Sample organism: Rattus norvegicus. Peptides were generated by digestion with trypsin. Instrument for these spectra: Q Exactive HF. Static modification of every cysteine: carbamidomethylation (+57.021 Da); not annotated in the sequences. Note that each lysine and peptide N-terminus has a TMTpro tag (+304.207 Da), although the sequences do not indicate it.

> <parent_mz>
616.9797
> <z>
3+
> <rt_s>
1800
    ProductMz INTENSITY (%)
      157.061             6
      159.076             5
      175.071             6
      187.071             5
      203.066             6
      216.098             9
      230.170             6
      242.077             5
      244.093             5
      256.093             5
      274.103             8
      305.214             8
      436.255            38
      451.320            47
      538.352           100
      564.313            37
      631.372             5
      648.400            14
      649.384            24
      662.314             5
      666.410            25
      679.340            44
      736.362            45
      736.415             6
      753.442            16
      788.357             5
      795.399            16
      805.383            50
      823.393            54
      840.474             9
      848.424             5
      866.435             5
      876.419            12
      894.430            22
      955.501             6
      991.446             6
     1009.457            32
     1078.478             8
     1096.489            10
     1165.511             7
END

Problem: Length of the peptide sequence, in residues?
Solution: A total of 12 residues.

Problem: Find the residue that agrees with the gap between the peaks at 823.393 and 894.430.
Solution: It works out to 71.037, which fits alanine (A) (residue mass 71.037).

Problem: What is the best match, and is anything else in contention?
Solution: MQDGSADSSQSK, 0.99

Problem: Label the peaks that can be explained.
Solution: 538.352 y2; 823.393 b5; 805.383 b5-H2O; 451.320 y1; 736.362 b4; 679.340 b3; 436.255 b1; 564.313 b2; 1009.457 b7; 666.410 y3; 649.384 y3-NH3; 894.430 b6; 753.442 y4; 795.399 a5; 648.400 y3-H2O; 876.419 b6-H2O; 1096.489 b8; 216.098 int(SQ); 840.474 y5; 305.214 cleaved tag; 274.103 int(SAD); 1078.478 b8-H2O; 1165.511 b9-H2O; 991.446 b7-H2O; 736.415 y4-NH3; 203.066 int(DS); 175.071 int(SS); 157.061 int(SS-H2O); 955.501 y6; 866.435 a6; 159.076 int(SA); 256.093 int(SAD-H2O); 662.314 b3-NH3; 187.071 int(AD); 244.093 int(QD)